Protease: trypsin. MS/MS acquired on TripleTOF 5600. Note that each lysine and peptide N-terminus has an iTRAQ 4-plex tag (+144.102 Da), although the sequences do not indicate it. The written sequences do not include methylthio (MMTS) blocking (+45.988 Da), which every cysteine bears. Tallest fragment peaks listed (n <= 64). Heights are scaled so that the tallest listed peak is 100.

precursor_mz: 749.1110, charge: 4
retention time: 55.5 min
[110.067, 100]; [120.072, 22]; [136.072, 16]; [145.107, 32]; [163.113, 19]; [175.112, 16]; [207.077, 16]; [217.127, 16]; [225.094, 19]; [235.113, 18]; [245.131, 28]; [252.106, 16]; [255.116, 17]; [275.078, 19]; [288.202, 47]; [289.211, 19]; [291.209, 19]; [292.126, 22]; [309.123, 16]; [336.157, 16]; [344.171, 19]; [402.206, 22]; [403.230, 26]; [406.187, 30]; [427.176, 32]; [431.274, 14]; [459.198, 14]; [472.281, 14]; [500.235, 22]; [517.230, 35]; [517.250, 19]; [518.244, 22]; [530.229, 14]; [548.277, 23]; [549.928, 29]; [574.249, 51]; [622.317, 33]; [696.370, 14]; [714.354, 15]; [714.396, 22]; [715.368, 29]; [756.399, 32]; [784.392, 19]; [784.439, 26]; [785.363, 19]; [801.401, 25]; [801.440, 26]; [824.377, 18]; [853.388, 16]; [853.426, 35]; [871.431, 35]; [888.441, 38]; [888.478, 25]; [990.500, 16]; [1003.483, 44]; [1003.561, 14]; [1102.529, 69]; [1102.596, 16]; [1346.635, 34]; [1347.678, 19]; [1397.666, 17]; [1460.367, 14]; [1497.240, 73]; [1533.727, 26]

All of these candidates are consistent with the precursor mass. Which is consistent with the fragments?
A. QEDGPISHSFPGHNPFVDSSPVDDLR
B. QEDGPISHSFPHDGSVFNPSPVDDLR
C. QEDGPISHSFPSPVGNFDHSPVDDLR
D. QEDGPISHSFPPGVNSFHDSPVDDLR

Choice A (QEDGPISHSFPGHNPFVDSSPVDDLR).

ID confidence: 0.99
Ions assigned:
288.202,y2
403.230,y3
518.244,y4
801.401,y7
888.441,y8
1003.483,y9
1102.529,y10
1346.635,y12
402.206,b2
517.230,b3
574.249,b4
784.392,b6
871.431,b7
1533.727,b13
824.377,b14^2
549.928,b14^3
500.235,y4-18
696.370,y6-18
853.426,b7-18
756.399,a6
459.198,int. SHSF
145.107,cleaved tag